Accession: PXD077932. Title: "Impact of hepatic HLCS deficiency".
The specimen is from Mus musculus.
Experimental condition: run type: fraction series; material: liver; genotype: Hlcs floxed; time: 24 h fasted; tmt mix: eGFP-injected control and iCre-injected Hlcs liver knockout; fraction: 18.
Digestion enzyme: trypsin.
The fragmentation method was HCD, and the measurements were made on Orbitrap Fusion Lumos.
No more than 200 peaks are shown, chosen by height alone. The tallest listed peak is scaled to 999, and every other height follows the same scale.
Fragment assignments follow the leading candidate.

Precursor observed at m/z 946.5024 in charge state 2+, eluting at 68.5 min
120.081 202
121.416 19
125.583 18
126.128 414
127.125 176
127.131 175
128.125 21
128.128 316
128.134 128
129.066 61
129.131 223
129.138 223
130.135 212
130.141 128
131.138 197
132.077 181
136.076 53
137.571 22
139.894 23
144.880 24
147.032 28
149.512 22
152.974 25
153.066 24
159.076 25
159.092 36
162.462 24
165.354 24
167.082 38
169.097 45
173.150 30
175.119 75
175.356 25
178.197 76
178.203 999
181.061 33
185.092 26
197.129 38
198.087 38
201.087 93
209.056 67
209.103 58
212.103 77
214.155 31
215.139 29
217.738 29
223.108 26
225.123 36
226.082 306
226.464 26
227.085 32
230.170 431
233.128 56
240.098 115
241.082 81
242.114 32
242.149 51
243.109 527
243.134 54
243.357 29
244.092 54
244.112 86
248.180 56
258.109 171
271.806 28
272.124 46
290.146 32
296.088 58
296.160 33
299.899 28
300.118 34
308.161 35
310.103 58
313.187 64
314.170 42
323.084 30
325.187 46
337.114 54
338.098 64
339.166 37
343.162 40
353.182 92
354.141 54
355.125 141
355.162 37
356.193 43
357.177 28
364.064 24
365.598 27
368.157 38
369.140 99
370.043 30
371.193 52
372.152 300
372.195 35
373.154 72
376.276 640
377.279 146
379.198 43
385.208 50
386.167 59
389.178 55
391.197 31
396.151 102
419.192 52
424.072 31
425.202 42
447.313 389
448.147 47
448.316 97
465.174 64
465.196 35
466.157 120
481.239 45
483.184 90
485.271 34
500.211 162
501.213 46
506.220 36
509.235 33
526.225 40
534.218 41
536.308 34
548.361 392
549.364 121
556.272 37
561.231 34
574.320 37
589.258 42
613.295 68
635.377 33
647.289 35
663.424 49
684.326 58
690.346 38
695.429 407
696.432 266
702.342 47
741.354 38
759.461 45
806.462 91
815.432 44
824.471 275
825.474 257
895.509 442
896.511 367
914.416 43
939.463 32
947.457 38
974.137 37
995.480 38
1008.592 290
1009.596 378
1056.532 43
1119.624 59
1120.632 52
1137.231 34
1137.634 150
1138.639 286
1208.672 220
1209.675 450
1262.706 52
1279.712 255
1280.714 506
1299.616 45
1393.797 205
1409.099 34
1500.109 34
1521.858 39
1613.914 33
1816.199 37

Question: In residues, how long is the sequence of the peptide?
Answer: Number of residues: 15.

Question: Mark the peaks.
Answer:
ion	m/z
y1 +K[TMT6plex]	376.276
y2 +A	447.313
y3 +T	548.361
y4 +F	695.429
y5 +E	824.471
y6 +A	895.509
y7 +L	1008.592
y8 +E	1137.634
y9 +A	1208.672
y10 +A	1279.712
b2 +NQ	243.109
b3 +E	372.152
b4 +Q	500.211
b5 +L	613.295
b6 +A	684.326
y5-H2O	806.462
y8-H2O	1119.624
b2-NH3	226.082
b3-H2O	354.141
b3-NH3	355.125
b4-NH3	483.184
int AE	201.087
int QL-CO	214.155
int EL-CO	215.139
int EL-H2O	225.123
int QE-H2O	240.098
int QL	242.149
int EL	243.134
int QE	258.109
int AAE	272.124
int AEL-H2O	296.160
int QLA	313.187
int AEL	314.170
int EQL-H2O	353.182
int QEQ-H2O	368.157
int EQL	371.193
int LAAE	385.208
int QEQ	386.167
imm. F	120.081
whole tag	230.170
reporter	126.128
reporter	127.125
reporter	127.131
reporter	128.125
reporter	128.128
reporter	128.134
reporter	129.131
reporter	129.138
reporter	130.135
reporter	130.141
reporter	131.138
b2-NH3 M+1	227.085
b3 M+1	373.154
y1 M+1	377.279
y2 M+1	448.316
b4 M+1	501.213
y3 M+1	549.364
y4 M+1	696.432
y5 M+1	825.474
y6 M+1	896.511
y8-H2O M+1	1120.632

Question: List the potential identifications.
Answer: NQEQLAAELAEFTAK[TMT6plex] 0.99